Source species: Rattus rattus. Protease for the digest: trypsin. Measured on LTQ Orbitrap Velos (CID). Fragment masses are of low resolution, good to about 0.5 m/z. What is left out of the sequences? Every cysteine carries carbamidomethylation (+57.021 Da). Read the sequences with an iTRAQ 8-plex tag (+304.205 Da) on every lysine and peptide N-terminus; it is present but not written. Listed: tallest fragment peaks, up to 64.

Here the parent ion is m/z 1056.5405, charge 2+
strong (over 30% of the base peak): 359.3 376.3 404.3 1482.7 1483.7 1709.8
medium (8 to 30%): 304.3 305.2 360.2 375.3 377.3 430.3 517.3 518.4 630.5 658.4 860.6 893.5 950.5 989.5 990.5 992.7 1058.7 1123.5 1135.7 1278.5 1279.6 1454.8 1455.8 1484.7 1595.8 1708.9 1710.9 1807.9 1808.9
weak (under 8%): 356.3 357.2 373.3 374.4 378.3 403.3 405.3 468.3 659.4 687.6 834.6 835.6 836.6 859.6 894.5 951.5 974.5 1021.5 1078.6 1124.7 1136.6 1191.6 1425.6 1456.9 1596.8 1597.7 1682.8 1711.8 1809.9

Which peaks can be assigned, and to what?
m/z 359.3: y3
m/z 430.3: y4
m/z 658.4: y6
m/z 860.6: y8
m/z 989.5: y9
m/z 1191.6: y11
m/z 1278.5: y12
m/z 1425.6: y13
m/z 1482.7: y14
m/z 1595.8: y15
m/z 1708.9: y16
m/z 404.3: b1
m/z 517.3: b2
m/z 630.5: b3
m/z 687.6: b4
m/z 834.6: b5
m/z 1454.8: b11
m/z 1682.8: b13
m/z 376.3: a1
m/z 360.2: y3+i
m/z 405.3: b1+i
m/z 518.4: b2+i
m/z 659.4: y6+i
m/z 990.5: y9+i
m/z 1279.6: y12+i
m/z 1455.8: b11+i
m/z 1483.7: y14+i
m/z 1596.8: y15+i

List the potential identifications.
VLLGFSSDESDVEASPR
ID confidence: 99%

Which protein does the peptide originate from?
Inner nuclear membrane protein Man1 (Lemd3, A0A8I6GK62, Rattus norvegicus), residues 135 to 151.

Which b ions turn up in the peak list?
b1, b2, b3, b4, b5, b11 and b13.

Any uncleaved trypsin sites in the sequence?
No site was missed.